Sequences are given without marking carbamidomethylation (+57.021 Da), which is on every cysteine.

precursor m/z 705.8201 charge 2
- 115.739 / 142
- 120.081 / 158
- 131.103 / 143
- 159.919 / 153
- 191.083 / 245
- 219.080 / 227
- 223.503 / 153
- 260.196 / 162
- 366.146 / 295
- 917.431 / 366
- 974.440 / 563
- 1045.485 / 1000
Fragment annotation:
ion	m/z
y7	917.431
y8	974.440
y9	1045.485
b2	219.080
b3	366.146
a2	191.083
imm(F)	120.081
Best match: M[Oxidation]AFAGLENEQER, 90%
Elemental formula: C58H91N17O22S
Monoisotopic mass: 1409.6245 Da
Share of listed intensity explained: 79%
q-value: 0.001
Protein: Chromosome undetermined scaffold_14, whole genome shotgun sequence (GSPATT00005980001, A0C010)
Measured neutral mass: 1409.626 Da

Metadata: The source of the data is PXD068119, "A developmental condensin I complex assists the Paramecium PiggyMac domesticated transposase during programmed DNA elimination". Source species: Paramecium tetraurelia. Enzyme: trypsin. The instrument used was timsTOF Pro 2.